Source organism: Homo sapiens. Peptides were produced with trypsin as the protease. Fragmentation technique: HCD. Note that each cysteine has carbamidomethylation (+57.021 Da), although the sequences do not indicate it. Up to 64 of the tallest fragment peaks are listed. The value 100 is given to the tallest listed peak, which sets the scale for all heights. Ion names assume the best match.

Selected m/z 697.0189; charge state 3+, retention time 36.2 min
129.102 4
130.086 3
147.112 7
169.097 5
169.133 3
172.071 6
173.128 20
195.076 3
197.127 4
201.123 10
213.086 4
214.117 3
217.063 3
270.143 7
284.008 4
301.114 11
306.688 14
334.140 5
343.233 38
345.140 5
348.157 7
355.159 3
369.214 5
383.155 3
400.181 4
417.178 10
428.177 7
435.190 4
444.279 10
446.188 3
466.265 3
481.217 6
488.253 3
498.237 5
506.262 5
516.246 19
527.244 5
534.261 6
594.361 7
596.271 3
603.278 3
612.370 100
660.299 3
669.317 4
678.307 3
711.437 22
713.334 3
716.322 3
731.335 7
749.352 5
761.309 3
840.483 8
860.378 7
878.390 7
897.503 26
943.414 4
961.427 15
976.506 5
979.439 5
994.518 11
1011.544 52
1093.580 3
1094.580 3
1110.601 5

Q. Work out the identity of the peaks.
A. 147.112: y1 | 343.233: y3 | 444.279: y4 | 612.370: y6 | 306.688: y6++ | 711.437: y7 | 840.483: y8 | 897.503: y9 | 1011.544: y10 | 1110.601: y11 | 201.123: b2 | 348.157: b3 | 435.190: b4 | 534.261: b5 | 678.307: b7 | 749.352: b8 | 878.390: b9 | 979.439: b10 | 129.102: y1-H2O | 130.086: y1-NH3 | 594.361: y6-H2O | 994.518: y10-NH3 | 1093.580: y11-NH3 | 417.178: b4-H2O | 516.246: b5-H2O | 603.278: b6-H2O | 660.299: b7-H2O | 731.335: b8-H2O | 860.378: b9-H2O | 961.427: b10-H2O | 173.128: a2 | 506.262: a5 | 169.097: int PA | 169.133: int VP-CO | 172.071: int NG | 197.127: int VP | 214.117: int VN | 270.143: int PAT | 301.114: int NGE | 334.140: int M(ox)SV | 345.140: int SGAE | 369.214: int VPAT | 400.181: int VNGE | 466.265: int PATPV | 1094.580: y11-NH3 iso1

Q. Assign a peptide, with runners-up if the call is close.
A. {"SLM(ox)SVSGAETVNGEVPATPVK": "almost certain, 99%"}

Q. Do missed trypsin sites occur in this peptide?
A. Zero missed sites.

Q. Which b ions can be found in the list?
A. b2, b3, b4, b5, b7, b8, b9 and b10.